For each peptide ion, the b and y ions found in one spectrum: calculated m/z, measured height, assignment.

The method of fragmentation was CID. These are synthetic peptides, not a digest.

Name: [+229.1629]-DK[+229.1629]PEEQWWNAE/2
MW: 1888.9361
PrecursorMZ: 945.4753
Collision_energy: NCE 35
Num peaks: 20
345.197 16 b1
519.220 2 y4
529.300 11 b5^2
593.329 38 b6^2
686.369 76 b7^2
702.455 26 b2
705.299 3 y5
773.380 1 y10^2
779.409 41 b8^2
799.508 3 b3
833.358 1 y6
836.430 92 b9^2
871.949 100 b10^2
928.550 12 b4
1057.593 16 b5
1185.652 22 b6
1188.496 6 y9
1371.731 17 b7
1545.754 18 y10
1557.810 5 b8

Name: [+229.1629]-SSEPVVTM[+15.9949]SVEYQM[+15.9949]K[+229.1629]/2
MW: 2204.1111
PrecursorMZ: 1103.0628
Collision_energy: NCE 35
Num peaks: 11
533.277 100 b3
729.398 60 b5
814.433 40 y4
828.466 80 b6
929.514 20 b7
943.476 40 y5
1129.576 20 y7
1377.659 40 y9
1391.693 40 b11
1476.728 40 y10
1672.849 60 y12

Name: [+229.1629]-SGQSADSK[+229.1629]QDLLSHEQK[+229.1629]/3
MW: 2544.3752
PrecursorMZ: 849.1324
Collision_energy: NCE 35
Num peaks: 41
317.202 3 b1
374.224 3 b2
376.276 12 y1
385.722 3 y4^2
429.238 3 y5^2
485.780 1 y6^2
502.282 5 b3
504.334 21 y2
542.322 7 y7^2
589.314 4 b4
599.835 1 y8^2
610.338 10 b8^2
633.377 21 y3
660.351 7 b5
663.864 2 y9^2
674.367 12 b9^2
731.881 86 b10^2
770.436 22 y4
775.378 68 b6
788.423 44 b11^2
842.493 2 y10^2
857.468 20 y5
862.410 2 b7
886.009 100 y11^2
888.481 21 b13^2
943.523 13 y12^2
957.010 6 b14^2
970.552 10 y6
979.041 6 y13^2
1021.531 28 b15^2
1022.557 18 y14^2
1083.636 44 y7
1085.561 17 b16^2
1086.587 4 y15^2
1115.097 7 y16^2
1198.663 5 y8
1219.668 2 b8
1326.721 1 y9
1347.727 1 b9
1462.754 6 b10
1688.922 3 b12

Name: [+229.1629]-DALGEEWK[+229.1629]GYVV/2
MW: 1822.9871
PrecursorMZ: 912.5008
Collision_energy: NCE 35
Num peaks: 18
345.197 10 b1
416.234 9 b2
529.318 10 b3
586.340 6 b4
694.385 22 b8^2
715.382 13 b5
722.895 18 b9^2
794.497 8 y5
804.427 100 b10^2
844.425 19 b6
853.961 72 b11^2
980.577 17 y6
1030.504 6 b7
1109.619 9 y7
1238.662 3 y8
1295.683 16 y9
1408.767 5 y10
1479.804 10 y11

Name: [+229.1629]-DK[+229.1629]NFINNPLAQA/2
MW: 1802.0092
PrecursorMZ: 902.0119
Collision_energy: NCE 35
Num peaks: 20
345.197 5 b1
499.287 8 y5
595.850 10 b6^2
613.330 2 y6
652.872 72 b7^2
701.398 44 b8^2
727.373 1 y7
729.917 1 y11^2
757.940 100 b9^2
793.459 81 b10^2
816.498 4 b3
840.457 2 y8
857.488 50 b11^2
963.566 6 b4
1076.651 14 b5
1190.693 12 b6
1304.736 28 b7
1458.827 5 y11
1514.873 2 b9
1585.910 4 b10

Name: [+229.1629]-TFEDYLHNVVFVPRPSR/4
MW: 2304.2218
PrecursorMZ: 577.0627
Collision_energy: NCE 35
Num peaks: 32
175.119 1 y1
306.682 2 y5^2
331.218 2 b1
356.217 2 y6^2
359.204 5 y3
429.751 9 y7^2
436.583 85 y11^3
474.277 12 y12^3
478.286 6 b2
479.285 27 y8^2
515.305 13 y4
528.819 100 y9^2
566.974 16 y14^3
568.285 28 b7^2
585.841 72 y10^2
607.329 11 b3
609.988 2 y15^3
612.358 6 y5
625.306 17 b8^2
654.370 98 y11^2
659.011 3 y16^3
674.840 11 b9^2
711.426 17 y6
722.356 58 b4
724.375 12 b10^2
792.444 2 y13^2
797.909 3 b11^2
849.957 1 y14^2
858.494 4 y7
885.419 27 b5
957.563 1 y8
998.503 31 b6

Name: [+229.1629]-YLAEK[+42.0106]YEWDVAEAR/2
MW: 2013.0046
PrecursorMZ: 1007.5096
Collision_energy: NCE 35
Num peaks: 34
375.199 6 y3
393.234 56 b1
446.236 11 y4
488.230 2 y8^2
506.318 53 b2
545.304 100 y5
577.355 42 b3
584.808 3 b7^2
660.331 24 y6
706.397 52 b4
719.336 2 y11^2
735.361 5 b9^2
754.854 3 y12^2
784.895 4 b10^2
811.396 3 y13^2
820.414 6 b11^2
846.410 50 y7
876.503 66 b5
884.935 7 b12^2
920.454 3 b13^2
975.453 53 y8
1039.566 26 b6
1138.516 35 y9
1168.609 43 b7
1308.622 26 y10
1354.688 9 b8
1437.664 14 y11
1469.715 51 b9
1508.702 20 y12
1568.783 9 b10
1621.786 10 y13
1639.821 26 b11
1768.863 3 b12
1839.900 3 b13